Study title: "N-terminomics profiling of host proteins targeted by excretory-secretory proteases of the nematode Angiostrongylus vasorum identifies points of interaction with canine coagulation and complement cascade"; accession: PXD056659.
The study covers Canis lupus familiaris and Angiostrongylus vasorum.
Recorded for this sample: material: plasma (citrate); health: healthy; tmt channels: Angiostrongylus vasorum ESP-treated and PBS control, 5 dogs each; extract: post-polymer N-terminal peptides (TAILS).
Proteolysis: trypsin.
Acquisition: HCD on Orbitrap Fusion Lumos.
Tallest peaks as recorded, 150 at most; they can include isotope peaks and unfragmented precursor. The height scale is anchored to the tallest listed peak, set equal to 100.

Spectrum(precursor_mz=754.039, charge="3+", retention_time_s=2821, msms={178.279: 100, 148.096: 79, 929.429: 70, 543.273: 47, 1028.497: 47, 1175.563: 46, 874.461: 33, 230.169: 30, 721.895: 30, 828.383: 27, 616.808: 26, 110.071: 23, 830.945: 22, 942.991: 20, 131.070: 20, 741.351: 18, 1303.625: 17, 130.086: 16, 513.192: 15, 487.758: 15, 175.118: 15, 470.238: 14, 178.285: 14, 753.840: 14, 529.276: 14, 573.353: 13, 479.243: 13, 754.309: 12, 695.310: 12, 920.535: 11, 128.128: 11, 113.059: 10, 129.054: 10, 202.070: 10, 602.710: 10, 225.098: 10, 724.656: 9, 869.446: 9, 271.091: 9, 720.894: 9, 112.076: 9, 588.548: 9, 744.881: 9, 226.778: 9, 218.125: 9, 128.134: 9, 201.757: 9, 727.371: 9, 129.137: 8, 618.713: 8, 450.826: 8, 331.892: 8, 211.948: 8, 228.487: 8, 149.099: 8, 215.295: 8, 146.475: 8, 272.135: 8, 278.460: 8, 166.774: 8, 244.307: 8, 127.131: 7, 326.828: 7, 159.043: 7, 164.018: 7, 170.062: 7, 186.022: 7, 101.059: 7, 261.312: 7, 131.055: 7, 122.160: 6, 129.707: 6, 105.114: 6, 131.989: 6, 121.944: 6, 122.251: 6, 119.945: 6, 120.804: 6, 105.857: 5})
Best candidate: [TMT6plex]-TSSHSK[Succinyl]QFVTSSTTYNR, low, 40%
Measured neutral mass: 2259.095 Da
Fragment assignments:
ion	m/z
y8	929.429
b7++	543.273
y9	1028.497
y10	1175.563
tag ion	230.169
y7	828.383
b8++	616.808
imm. H	110.071
y6	741.351
y11	1303.625
y1	175.118
b6-H2O++	470.238
b6++	479.243
reporter ion	128.128
reporter ion	128.134
reporter ion	129.137
y2-NH3	272.135
reporter ion	127.131